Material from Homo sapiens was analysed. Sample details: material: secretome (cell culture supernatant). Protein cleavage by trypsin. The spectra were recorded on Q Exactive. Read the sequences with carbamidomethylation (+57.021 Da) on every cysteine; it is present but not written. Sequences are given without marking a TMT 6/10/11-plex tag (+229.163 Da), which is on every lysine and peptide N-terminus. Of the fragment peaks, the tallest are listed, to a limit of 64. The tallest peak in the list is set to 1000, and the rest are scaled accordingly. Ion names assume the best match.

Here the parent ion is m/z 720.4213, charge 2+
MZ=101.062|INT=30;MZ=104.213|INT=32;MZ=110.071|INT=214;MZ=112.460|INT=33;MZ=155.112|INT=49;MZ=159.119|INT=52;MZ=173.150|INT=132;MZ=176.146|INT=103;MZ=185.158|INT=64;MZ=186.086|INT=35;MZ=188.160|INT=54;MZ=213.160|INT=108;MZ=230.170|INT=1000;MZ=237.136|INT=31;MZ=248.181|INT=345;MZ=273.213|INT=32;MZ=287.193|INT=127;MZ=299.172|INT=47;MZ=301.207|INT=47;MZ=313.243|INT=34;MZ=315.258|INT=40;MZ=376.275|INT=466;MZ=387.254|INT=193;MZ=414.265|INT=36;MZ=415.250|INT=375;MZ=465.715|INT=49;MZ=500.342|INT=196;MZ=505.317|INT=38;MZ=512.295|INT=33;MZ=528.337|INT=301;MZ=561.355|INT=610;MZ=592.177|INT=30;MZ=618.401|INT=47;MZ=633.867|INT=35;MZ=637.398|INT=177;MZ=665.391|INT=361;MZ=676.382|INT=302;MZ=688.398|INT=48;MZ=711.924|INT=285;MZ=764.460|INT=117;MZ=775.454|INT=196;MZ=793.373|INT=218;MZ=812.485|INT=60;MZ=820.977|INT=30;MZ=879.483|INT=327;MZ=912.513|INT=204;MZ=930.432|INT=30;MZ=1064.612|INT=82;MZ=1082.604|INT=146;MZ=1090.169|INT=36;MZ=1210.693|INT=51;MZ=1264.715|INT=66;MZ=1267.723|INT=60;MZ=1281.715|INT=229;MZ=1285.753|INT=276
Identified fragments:
y1 +K 376.275
y3 +GQ 561.355
y4 +D 676.382
y5 +V 775.454
y6 +H 912.513
b1 +G 287.193
b2 +Q 415.250
b3 +L 528.337
b4 +H 665.391
b5 +V 764.460
b6 +D 879.483
a2 387.254
a3 500.342
a4 637.398
int. GQ 186.086
int. HV 237.136
Imm-H 110.071
cleaved tag 230.170
Proposed peptides:
1. GQLHVDGQK | 0.99
PTMs: only the fixed ones
Elemental formula: C57[13C]8H108N16[15N]2O18
Monoisotopic mass: 1438.8298 Da
From protein: Phosphoribosylformylglycinamidine synthase (PFAS, O15067)
Residues: 237-245